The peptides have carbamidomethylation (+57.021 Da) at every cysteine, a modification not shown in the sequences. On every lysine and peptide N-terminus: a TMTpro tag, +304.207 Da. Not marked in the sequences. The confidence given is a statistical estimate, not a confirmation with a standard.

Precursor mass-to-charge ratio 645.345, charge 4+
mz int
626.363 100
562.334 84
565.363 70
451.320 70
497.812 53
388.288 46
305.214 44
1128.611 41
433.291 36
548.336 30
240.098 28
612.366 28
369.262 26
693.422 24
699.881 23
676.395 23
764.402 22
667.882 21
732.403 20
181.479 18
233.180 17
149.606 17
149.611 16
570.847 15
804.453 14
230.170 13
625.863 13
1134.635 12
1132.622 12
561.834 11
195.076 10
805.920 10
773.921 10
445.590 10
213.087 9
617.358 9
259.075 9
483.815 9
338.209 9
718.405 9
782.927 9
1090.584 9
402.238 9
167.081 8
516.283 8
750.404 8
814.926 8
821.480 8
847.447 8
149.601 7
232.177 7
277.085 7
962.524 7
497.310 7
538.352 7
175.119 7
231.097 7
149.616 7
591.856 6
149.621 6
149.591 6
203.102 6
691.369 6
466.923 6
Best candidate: KQEEQM[Oxidation]ETEQQNK
Confidence: confident, 99%
Modified residues: oxidation on M6
Formula: C89[13C]21H183N23[15N]6O38S
Share of listed intensity explained: 57%
Bonds covered: 12 of 12
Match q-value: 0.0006
Order taken from the database: none
Interpreted peaks: 203.102 [internal ET-CO], 213.087 [internal ET-H2O], 231.097 [internal ET], 259.075 [internal M[Oxidation]E-H2O], 277.085 [internal M[Oxidation]E], 305.214 [intact tag], 369.262 [b1²⁺], 433.291 [b2²⁺], 451.320 [y1], 497.812 [b3²⁺], 548.336 [y2-NH3], 562.334 [b4²⁺], 565.363 [y2], 617.358 [b5-H2O²⁺], 626.363 [b5²⁺], 676.395 [y3-NH3], 691.369 [b6-NH3²⁺], 693.422 [y3], 699.881 [b6²⁺], 764.402 [b7²⁺], 804.453 [y4-NH3], 805.920 [b8-H2O²⁺], 814.926 [b8²⁺], 821.480 [y4]

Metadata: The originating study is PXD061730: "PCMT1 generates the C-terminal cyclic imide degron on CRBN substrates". Species in the dataset: Homo sapiens and Mus musculus. Sample details: run type: fraction series; material: hippocampus; tmt channels: wild type and Crbn knockout mice (4 each); fraction: 14. Protein digestion was performed with trypsin. Setup: Orbitrap Eclipse, HCD.